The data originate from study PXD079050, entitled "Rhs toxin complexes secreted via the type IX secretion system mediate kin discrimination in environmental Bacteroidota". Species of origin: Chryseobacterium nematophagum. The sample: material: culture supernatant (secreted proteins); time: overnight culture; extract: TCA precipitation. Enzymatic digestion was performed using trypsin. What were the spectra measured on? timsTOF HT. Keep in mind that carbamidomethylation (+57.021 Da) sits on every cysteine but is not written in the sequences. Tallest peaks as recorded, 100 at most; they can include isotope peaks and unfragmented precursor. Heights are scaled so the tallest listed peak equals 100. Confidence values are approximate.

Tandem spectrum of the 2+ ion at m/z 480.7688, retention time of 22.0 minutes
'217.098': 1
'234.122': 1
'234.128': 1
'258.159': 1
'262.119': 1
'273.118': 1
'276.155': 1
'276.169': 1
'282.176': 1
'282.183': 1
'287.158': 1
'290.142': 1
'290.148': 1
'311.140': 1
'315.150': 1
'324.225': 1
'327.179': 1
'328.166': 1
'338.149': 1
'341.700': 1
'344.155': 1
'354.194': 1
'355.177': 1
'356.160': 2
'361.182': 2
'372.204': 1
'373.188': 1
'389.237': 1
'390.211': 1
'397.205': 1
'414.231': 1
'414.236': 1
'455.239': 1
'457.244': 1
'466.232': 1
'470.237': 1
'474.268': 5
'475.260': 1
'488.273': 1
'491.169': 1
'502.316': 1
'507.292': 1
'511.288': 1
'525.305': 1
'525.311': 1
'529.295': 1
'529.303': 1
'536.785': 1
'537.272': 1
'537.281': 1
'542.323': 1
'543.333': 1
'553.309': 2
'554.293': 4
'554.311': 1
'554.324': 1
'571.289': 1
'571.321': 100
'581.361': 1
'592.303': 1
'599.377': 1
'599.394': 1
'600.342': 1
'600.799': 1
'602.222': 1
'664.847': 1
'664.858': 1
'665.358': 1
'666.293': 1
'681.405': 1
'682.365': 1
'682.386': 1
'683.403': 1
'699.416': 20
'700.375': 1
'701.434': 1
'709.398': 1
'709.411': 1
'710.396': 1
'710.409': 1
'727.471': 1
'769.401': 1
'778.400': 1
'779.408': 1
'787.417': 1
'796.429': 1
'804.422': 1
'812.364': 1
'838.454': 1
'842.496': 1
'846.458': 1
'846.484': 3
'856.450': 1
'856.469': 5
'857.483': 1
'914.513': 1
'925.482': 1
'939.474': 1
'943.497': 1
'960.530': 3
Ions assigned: 290.148: y2+, 361.182: y3+, 474.268: y4+, 571.321: y5+, 699.416: y6+, 846.484: y7+, 262.119: b2+, 390.211: b3+, 273.118: y2-NH3+, 344.155: y3-NH3+, 457.244: y4-NH3+, 553.309: y5-H2O+, 554.293: y5-NH3+, 681.405: y6-H2O+, 682.386: y6-NH3+, 341.700: y6-NH3++, 372.204: b3-H2O+, 373.188: b3-NH3+, 470.237: b4-NH3+, 234.122: a2+, 960.530: precursor+, 276.169: int(FK), 282.183: int(PLA), 397.205: int(PLAD), 554.311: y5-H2O+ iso1
Top hit: NFKPLADR (prob. 0.99)
Modifications: none
Monoisotopic mass: 959.5189 Da
Precursor error: +4.3 ppm
Explained intensity: 82%
Backbone bonds with an ion: 6 of 7
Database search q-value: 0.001
Protein match: Co-chaperonin GroES (groES, A0A3M7L5Y8)
Residues: 4-11
Species: Chryseobacterium nematophagum
Order not shown by the fragments: D7-R8